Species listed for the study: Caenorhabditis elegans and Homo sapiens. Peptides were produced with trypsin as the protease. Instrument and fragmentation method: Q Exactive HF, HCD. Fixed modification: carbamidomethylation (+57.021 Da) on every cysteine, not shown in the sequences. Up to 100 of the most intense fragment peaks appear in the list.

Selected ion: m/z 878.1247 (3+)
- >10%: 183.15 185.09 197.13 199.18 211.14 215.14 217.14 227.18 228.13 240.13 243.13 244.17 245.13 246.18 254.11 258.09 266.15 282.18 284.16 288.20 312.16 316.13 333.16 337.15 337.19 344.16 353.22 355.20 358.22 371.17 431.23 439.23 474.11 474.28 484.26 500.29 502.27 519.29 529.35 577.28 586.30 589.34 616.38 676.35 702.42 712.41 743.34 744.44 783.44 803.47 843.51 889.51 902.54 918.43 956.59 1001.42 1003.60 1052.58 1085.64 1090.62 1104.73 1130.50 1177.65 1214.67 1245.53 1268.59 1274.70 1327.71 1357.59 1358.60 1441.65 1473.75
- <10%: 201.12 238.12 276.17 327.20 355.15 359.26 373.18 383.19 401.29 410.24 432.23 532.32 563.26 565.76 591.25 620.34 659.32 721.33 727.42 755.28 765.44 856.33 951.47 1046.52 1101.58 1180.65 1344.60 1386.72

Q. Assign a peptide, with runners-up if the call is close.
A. MIFGQVPCLLSGDEEIVQSGAIIR, 0.99

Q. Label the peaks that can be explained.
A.
843.51,y_8
744.44,y_7
616.38,y_6
288.20,y_2
529.35,y_5
676.35,b_6
484.26,int. PCLL
371.17,int. PCL
333.16,int. FGQ
217.14,a_2
956.59,y_9
245.13,b_2
1473.75,y_14
1214.67,y_11
1085.64,y_10
577.28,b_5
1386.72,y_13
727.42,y_7-17
432.23,int. FGQV
659.32,b_6-17
401.29,y_3
1046.52,b_9

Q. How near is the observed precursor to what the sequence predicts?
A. A theoretical m/z of 878.1206 puts the error at +4.6 ppm.

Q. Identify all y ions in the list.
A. y2, y3, y5, y6, y7, y8, y9, y10, y11, y13 and y14.

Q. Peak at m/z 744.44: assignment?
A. At m/z 744.44: y_7, corresponding to the last 7 residues (QSGAIIR), charge 1+.